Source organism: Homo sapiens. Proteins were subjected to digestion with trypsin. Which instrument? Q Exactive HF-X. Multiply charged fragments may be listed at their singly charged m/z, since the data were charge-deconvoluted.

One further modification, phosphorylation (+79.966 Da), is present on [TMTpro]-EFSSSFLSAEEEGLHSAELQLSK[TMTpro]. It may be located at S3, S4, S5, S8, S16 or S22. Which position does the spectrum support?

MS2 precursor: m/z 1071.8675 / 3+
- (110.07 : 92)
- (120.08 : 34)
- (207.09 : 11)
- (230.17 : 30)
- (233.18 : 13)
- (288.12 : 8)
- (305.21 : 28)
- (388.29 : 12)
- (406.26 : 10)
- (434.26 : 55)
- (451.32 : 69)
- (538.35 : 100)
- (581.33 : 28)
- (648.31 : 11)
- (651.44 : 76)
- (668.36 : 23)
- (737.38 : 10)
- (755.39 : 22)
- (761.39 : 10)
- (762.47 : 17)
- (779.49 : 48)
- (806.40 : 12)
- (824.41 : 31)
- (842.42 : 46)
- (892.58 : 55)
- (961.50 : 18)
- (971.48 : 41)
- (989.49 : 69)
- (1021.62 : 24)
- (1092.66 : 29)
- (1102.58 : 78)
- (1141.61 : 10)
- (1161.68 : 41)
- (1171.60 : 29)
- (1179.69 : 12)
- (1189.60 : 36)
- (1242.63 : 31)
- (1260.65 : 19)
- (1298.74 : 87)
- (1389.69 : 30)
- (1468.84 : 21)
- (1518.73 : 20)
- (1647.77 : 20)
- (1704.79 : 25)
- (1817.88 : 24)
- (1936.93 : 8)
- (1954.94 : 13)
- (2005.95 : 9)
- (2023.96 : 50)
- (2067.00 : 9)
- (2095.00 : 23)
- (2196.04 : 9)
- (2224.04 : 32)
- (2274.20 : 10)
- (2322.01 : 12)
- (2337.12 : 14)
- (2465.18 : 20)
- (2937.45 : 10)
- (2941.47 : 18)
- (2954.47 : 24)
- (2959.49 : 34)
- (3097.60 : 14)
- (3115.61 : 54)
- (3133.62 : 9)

The site is S16, that is, [TMTpro]-EFSSSFLSAEEEGLHS[Phospho]AELQLSK[TMTpro]. Ion evidence (y2 at 538.35, y3 at 651.44 and y5 at 892.58) fits S16, not S22. There is a fit between b8 at 1189.60, b10 at 1389.69 and b13 at 1704.79 and S16, and none between b8 at 1189.60, b10 at 1389.69 and b13 at 1704.79 and S8. When tested against b5 at 842.42, b6 at 989.49 and b7 at 1102.58, the placement at S16 holds and the placement at S5 does not.

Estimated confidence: 99%
Fragment ions: y2 at 538.35 | immonium H at 110.07 | y9-H3PO4 at 1298.74 | b7 at 1102.58 | y3 at 651.44 | b6 at 989.49 | y1 at 451.32 | b1 at 434.26 | y5 at 892.58 | b16-H3PO4 at 2023.96 | y4 at 779.49 | b5 at 842.42 | b6-H2O at 971.48 | y8-H3PO4 at 1161.68 | b8 at 1189.60 | immonium F at 120.08 | b18-H3PO4 at 2224.04 | b5-H2O at 824.41 | b9-H2O at 1242.63 | b10 at 1389.69 | y7 at 1092.66 | b8-H2O at 1171.60 | b2 at 581.33 | tag ion at 305.21 | b13 at 1704.79 | b14 at 1817.88 | y6 at 1021.62 | b3 at 668.36 | b17-H3PO4 at 2095.00 | b4 at 755.39 | y11-H3PO4 at 1468.84 | b11 at 1518.73 | b20-H3PO4 at 2465.18 | b12 at 1647.77 | b9 at 1260.65 | a6 at 961.50 | y4-NH3 at 762.47 | b19-H3PO4 at 2337.12 | b15 at 1954.94 | b18 at 2322.01 | y18-H3PO4 at 2274.20 | a1 at 406.26 | b4-H2O at 737.38 | b15-H2O at 1936.93 | int(SAE) at 288.12